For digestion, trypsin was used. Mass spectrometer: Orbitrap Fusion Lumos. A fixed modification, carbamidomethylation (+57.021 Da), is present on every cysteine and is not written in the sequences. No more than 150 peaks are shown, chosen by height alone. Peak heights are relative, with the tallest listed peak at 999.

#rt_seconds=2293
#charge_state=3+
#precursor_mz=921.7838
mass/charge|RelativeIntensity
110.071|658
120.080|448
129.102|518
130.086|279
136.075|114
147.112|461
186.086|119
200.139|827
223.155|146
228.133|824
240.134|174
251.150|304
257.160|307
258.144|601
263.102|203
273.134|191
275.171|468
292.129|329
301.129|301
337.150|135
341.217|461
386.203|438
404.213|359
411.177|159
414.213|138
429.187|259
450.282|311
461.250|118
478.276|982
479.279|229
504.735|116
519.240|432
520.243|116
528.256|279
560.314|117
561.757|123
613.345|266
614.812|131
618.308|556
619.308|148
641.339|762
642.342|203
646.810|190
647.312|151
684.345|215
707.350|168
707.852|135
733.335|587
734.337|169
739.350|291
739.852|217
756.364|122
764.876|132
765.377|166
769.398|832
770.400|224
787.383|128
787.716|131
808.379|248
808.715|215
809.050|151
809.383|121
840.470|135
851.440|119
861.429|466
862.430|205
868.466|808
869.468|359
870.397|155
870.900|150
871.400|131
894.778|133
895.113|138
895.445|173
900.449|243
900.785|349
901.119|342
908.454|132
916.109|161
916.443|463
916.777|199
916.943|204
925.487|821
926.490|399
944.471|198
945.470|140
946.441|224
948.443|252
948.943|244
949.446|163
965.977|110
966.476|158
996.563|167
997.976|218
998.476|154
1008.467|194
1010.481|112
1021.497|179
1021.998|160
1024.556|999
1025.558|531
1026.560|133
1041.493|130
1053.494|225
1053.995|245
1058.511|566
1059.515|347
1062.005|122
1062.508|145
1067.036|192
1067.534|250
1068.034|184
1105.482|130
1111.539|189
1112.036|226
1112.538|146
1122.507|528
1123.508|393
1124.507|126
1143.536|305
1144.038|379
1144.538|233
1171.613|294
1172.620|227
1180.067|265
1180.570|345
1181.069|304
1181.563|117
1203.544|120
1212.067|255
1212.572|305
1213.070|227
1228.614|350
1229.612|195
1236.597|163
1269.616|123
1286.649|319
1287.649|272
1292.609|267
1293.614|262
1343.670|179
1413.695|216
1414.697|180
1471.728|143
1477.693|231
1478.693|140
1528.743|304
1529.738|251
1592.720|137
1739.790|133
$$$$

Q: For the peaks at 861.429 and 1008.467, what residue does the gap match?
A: Here the gap is 147.038, a match for methionine (M) with oxidation with its residue mass of 147.035.

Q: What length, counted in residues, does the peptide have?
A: It contains 24 residues.

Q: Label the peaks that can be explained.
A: 147.112 (y1+ +K); 275.171 (y2+ +Q); 404.213 (y3+ +E); 519.240 (y4+ +D); 618.308 (y5+ +V); 733.335 (y6+ +D); 861.429 (y7+ +K); 1008.467 (y8+ +M[Oxidation]); 504.735 (y8++); 1122.507 (y9+ +N); 561.757 (y9++); 1292.609 (y11+ +GI); 646.810 (y11++); 1477.693 (y13+ +GQ); 739.350 (y13++); 1592.720 (y14+ +N[Deamidated]); 1739.790 (y15+ +F); 870.397 (y15++); 948.443 (y17++ +GV); 997.976 (y18++ +V); 1062.005 (y19++ +Q); 1143.536 (y20++ +Y); 1212.067 (y21++ +H); 808.379 (y21+++); 228.133 (b2+ +NL); 341.217 (b3+ +L); 478.276 (b4+ +H); 641.339 (b5+ +Y); 769.398 (b6+ +Q); 868.466 (b7+ +V); 925.487 (b8+ +G); 1024.556 (b9+ +V); 1171.613 (b10+ +F); 1286.649 (b11+ +N[Deamidated]); 1343.670 (b12+ +G); 1471.728 (b13+ +Q); 1528.743 (b14+ +G); 764.876 (b14++); 129.102 (y1-H2O+); 130.086 (y1-NH3+); 257.160 (y2-H2O+); 258.144 (y2-NH3+); 386.203 (y3-H2O+); 944.471 (y8-CH4SO+); 1058.511 (y9-CH4SO+); 1105.482 (y9-NH3+); 1228.614 (y11-CH4SO+); 614.812 (y11-CH4SO++); 1413.695 (y13-CH4SO+); 707.350 (y13-CH4SO++); 916.443 (y17-CH4SO++); 965.977 (y18-CH4SO++); 1053.494 (y19-NH3++); 1111.539 (y20-CH4SO++); 1180.067 (y21-CH4SO++); 1203.544 (y21-NH3++); 461.250 (b4-NH3+); 851.440 (b7-NH3+); 908.454 (b8-NH3+); 1269.616 (b11-NH3+); 756.364 (b14-NH3++); 200.139 (a2+); 450.282 (a4+); 613.345 (a5+); 840.470 (a7+); 996.563 (a9+); 900.449 (prec-CH4SO+++); 916.109 (prec-NH3+++); 186.086 (int GQ); 223.155 (int LH-CO); 251.150 (int LH); 263.102 (int FN[Deamidated]); 273.134 (int HY-CO); 292.129 (int YQ); 301.129 (int HY); 414.213 (int LHY); 429.187 (int HYQ); 528.256 (int HYQV); 110.071 (immonium H); 120.080 (immonium F); 136.075 (immonium Y); 479.279 (b4+ isotope); 520.243 (y4+ isotope); 619.308 (y5+ isotope); 642.342 (b5+ isotope); 647.312 (y11++ isotope); 707.852 (y13-CH4SO++ isotope); 734.337 (y6+ isotope); 739.852 (y13++ isotope); 765.377 (b14++ isotope); 770.400 (b6+ isotope); 808.715 (y21+++ isotope); 809.050 (y21+++ 2nd isotope); 809.383 (y21+++ 3rd isotope); 862.430 (y7+ isotope); 869.468 (b7+ isotope); 870.900 (y15++ isotope); 871.400 (y15++ 2nd isotope); 900.785 (prec-CH4SO+++ isotope); 901.119 (prec-CH4SO+++ 2nd isotope); 916.943 (y17-CH4SO++ isotope); 926.490 (b8+ isotope); 945.470 (y8-CH4SO+ isotope); 948.943 (y17++ isotope); 949.446 (y17++ 2nd isotope); 966.476 (y18-CH4SO++ isotope); 998.476 (y18++ isotope); 1025.558 (b9+ isotope); 1026.560 (b9+ 2nd isotope); 1053.995 (y19-NH3++ isotope); 1059.515 (y9-CH4SO+ isotope); 1062.508 (y19++ isotope); 1112.036 (y20-CH4SO++ isotope); 1112.538 (y20-CH4SO++ 2nd isotope); 1123.508 (y9+ isotope); 1124.507 (y9+ 2nd isotope); 1144.038 (y20++ isotope); 1144.538 (y20++ 2nd isotope); 1172.620 (b10+ isotope); 1180.570 (y21-CH4SO++ isotope); 1181.069 (y21-CH4SO++ 2nd isotope); 1181.563 (y21-CH4SO++ 3rd isotope); 1212.572 (y21++ isotope); 1213.070 (y21++ 2nd isotope); 1229.612 (y11-CH4SO+ isotope); 1287.649 (b11+ isotope); 1293.614 (y11+ isotope); 1414.697 (y13-CH4SO+ isotope); 1478.693 (y13+ isotope); 1529.738 (b14+ isotope)

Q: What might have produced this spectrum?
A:
1. NLLHYQVGVFN[Deamidated]GQGINM[Oxidation]KDVDEQK, 0.99